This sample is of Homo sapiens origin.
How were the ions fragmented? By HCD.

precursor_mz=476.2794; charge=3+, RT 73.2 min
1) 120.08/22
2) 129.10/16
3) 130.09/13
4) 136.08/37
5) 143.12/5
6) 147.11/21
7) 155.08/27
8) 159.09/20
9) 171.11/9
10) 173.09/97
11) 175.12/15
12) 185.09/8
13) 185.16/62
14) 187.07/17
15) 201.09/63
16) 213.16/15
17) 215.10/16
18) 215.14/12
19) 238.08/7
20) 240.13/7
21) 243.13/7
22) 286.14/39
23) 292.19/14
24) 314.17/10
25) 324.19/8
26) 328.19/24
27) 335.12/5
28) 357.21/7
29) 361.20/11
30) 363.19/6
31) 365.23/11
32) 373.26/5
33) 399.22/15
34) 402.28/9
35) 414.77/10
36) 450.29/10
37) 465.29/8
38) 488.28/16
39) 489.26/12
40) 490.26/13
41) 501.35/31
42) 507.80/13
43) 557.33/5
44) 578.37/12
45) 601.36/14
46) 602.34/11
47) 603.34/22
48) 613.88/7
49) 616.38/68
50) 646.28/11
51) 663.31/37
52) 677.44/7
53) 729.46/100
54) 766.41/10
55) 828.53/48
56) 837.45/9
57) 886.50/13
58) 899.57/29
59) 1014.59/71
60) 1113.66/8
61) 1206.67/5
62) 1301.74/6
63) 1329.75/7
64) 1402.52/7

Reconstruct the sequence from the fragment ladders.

Precursor record: m/z 476.2794 | charge 3+ | neutral mass 1425.816 Da.

y ions read from the C-terminal end; the starting point is water plus a proton (19.018):
y1 147.11: +128.09 = K
y3 402.28: +255.17 = a gap (could be R + V, in either order)
y4 501.35: +99.07 = V
y5 616.38: +115.03 = D
y6 729.46: +113.08 = L/I
y7 828.53: +99.07 = V
y8 899.57: +71.04 = A
y9 1014.59: +115.02 = D
y10 1113.66: +99.07 = V
Subtract the last y ion from the whole peptide (MH+): 313.16 = an open gap

b ions read from the N-terminal end; the starting point is a proton (1.007):
b2 201.09: +200.08 = a gap (could be A + E, in either order)
b3 314.17: +113.08 = L/I

From these steps alone: [200.08 Da]LVDAVLDV[255.17 Da]K. Mass does not tell L from I, so L stands for either.

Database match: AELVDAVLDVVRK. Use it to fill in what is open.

The gap of 200.08 is AE, calculated 200.080.
The gap of 255.17 is VR, calculated 255.170.
Whole peptide: calculated 1425.819 Da, measured 1425.816.

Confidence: 99%
What each peak is:
y1-H2O: 129.10
y1-NH3: 130.09
AV-CO internal: 143.12
y1: 147.11
AV internal: 171.11
a2: 173.09
LV-CO internal: 185.16
DA internal: 187.07
b2: 201.09
LV internal: 213.16
VD internal: 215.10
EL-CO internal: 215.14
EL internal: 243.13
VDA internal: 286.14
b3: 314.17
LVD internal: 328.19
y6^2: 365.23
LVDA internal: 399.22
y3: 402.28
y7^2: 414.77
y8^2: 450.29
y4: 501.35
y9^2: 507.80
y10^2: 557.33
y11^2: 613.88
y5: 616.38
y6: 729.46
y7: 828.53
y8: 899.57
y9: 1014.59
y10: 1113.66